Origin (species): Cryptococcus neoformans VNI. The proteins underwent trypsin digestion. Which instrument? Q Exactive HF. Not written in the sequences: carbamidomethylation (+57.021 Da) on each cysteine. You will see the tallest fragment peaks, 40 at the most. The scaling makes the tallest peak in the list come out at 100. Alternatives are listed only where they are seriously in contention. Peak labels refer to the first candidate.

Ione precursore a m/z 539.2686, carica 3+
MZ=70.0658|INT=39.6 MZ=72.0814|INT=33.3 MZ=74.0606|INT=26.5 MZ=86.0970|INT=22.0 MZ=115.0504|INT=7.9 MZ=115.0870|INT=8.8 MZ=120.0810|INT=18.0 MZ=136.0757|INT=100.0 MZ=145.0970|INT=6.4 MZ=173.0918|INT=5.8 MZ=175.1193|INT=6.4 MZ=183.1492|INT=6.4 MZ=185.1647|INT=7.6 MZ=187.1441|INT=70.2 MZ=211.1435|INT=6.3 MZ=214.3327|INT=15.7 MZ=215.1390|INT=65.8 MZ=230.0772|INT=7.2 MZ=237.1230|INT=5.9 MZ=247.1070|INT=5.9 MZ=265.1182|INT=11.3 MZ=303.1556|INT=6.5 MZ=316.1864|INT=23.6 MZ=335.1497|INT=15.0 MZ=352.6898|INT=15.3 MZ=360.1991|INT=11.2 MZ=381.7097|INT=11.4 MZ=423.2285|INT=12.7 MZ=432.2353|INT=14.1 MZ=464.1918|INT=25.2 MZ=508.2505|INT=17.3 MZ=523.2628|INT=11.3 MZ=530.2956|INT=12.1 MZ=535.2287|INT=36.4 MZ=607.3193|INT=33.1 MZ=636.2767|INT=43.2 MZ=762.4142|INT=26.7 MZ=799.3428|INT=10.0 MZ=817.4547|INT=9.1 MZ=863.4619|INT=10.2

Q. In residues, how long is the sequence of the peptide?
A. 14 residues long.

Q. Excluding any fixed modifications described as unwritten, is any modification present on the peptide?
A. No modifications to list.

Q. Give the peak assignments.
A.
ion	m/z
y1	175.1193
y2	335.1497
y3	464.1918
y4	535.2287
y5	636.2767
y6	799.3428
b5	508.2505
b6	607.3193
b7++	352.6898
b8	817.4547
internal TA-CO	145.0970
internal TA	173.0918
internal PL-CO	183.1492
internal PL	211.1435
internal YT-CO	237.1230
internal YT-H2O	247.1070
internal YT	265.1182
Imm-P	70.0658
Imm-V	72.0814
Imm-T	74.0606
Imm-L/I	86.0970
Imm-Y	136.0757

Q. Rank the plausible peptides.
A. VGDHVVPLYTAECR - secure

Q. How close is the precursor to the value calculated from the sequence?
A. m/z (calc) = 539.2681; error = +1.0 ppm.